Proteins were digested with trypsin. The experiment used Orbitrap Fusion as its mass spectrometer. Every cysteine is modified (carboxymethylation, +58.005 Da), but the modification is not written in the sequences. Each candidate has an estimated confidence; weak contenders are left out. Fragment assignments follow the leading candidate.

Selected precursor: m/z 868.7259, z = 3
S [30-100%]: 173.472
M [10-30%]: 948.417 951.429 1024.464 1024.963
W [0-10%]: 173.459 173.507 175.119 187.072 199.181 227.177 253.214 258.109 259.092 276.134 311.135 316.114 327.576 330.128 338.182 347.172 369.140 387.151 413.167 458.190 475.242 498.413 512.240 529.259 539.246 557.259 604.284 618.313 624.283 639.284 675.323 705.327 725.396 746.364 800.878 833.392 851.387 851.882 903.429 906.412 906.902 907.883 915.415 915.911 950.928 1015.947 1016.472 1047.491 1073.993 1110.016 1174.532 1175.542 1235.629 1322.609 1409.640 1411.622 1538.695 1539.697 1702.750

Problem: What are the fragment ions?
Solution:
175.119  y1
338.182  y2
475.242  y3
604.284  y4
675.323  y5
746.364  y6
833.392  y7
948.417  y8
1047.491  y9
1175.542  y10
1322.609  y11
1409.640  y12
705.327  y12++
1538.695  y13
851.387  y14++
915.415  y15++
950.928  y16++
1024.464  y17++
1073.993  y18++
258.109  b3
387.151  b4
458.190  b5
557.259  b6
903.429  b9
906.412  y15-H2O++
906.902  y15-NH3++
1015.947  y17-NH3++
369.140  b4-H2O
539.246  b6-H2O
1411.622  b13-H2O
1539.697  b14-H2O
529.259  a6
187.072  int(GE)
259.092  int(EE)
276.134  int(FQ)
316.114  int(GEE)
330.128  int(EEA)
347.172  int(FAQ)
851.882  y14++ isotope
915.911  y15++ isotope
1024.963  y17++ isotope

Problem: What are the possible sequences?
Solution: AGEEAVFAQYESFQVDSAAEHYR [99%]

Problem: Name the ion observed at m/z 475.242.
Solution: m/z 475.242 corresponds to y3, i.e. the last 3 residues (HYR), charge 1+.

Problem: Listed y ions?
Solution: y1, y2, y3, y4, y5, y6, y7, y8, y9, y10, y11, y12, y13, y14, y15, y16, y17 and y18.

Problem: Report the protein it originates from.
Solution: Tenascin XB (TNXB, K7GRK7), residues 4157 to 4179 (shared; other genes: 12).